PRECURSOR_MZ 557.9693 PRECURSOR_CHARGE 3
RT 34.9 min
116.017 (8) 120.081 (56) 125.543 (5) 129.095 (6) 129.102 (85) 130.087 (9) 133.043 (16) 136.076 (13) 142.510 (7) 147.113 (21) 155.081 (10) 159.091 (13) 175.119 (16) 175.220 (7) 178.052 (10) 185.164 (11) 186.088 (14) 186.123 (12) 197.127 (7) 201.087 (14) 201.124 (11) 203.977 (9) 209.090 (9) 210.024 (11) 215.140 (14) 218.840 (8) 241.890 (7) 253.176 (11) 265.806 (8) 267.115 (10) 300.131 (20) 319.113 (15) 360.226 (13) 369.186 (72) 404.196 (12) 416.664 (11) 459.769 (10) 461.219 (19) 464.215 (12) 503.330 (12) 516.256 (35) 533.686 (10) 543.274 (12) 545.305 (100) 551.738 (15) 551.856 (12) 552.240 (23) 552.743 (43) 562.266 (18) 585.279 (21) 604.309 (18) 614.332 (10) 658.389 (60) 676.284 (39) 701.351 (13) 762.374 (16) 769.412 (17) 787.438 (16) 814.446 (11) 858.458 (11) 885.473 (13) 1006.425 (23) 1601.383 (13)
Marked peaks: 545.31 y(5), 129.10 y(1)-H2O, 658.39 y(6), 147.11 y(1), 300.13 GQN internal, 769.41 y(7)-H2O, 787.44 y(7), 885.47 b(9), 701.35 b(7), 360.23 y(3), 543.27 b(5), 814.45 b(8), 858.46 y(8), 130.09 y(1)-NH3
Peptide: AKDIDASLAELGQNVK
Conf.: secure
PTMs: none
Molecular formula: C71H122N20O26
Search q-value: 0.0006
Observed mass: 1670.886 Da
Residues the ladder does not order: A1-D5, A6-S7, G12-Q13, N14-V15

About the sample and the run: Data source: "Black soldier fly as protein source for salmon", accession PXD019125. The sample material stems from Salmo salar. Sample conditions: material: skin mucus; time: 7 weeks of feeding. Protease: trypsin. Which instrument and fragmentation? Q Exactive and HCD.